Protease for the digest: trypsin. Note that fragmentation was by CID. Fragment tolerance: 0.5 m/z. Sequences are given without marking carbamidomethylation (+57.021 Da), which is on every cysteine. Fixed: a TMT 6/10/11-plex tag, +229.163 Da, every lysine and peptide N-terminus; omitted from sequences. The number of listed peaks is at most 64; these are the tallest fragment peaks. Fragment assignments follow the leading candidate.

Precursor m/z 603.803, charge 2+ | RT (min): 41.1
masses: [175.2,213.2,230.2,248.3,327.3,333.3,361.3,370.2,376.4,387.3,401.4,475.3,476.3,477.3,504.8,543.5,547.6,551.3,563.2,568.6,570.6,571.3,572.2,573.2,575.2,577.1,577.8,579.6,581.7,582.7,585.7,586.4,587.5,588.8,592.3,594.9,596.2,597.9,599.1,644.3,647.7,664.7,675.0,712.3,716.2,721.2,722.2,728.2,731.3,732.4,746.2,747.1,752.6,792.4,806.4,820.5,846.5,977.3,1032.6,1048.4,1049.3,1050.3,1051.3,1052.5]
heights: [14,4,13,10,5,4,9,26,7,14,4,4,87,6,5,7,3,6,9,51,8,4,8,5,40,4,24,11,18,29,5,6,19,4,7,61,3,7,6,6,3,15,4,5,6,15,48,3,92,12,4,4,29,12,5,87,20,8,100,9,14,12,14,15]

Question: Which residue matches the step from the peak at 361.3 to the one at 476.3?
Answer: The peaks are 115.0 apart, matching aspartate (D) with residue mass 115.0.

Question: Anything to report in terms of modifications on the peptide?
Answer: No, none.

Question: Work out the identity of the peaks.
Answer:
  175.2 y1 +R
  387.3 y3 +PD
  644.3 y6 +TGV
  731.3 y7 +S
  846.5 y8 +D
  361.3 b1 +M
  476.3 b2 +D
  820.5 b6
  1032.6 b8 +PD
  370.2 y3-NH3
  333.3 a1
  792.4 a6
  594.9 parent-H2O^2+
  477.3 b2 isotope
  732.4 y7 isotope

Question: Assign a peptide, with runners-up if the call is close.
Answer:
- MDSTGVPDR (high)

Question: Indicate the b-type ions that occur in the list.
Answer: b1, b2, b6 and b8.